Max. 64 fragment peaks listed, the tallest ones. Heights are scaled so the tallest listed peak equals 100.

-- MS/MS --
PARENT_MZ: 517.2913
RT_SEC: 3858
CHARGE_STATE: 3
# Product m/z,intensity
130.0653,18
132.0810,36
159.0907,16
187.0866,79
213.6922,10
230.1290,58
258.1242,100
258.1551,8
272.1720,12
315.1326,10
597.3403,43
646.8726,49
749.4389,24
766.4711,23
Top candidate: DSAVAAAQRIHAALR, tentative
Neutral mass: 1548.852 Da
Peak assignments: no ion series assigned

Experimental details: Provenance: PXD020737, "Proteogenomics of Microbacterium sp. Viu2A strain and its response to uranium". The sample material stems from Microbacterium sp. Protease: trypsin. Data acquired on Q Exactive HF.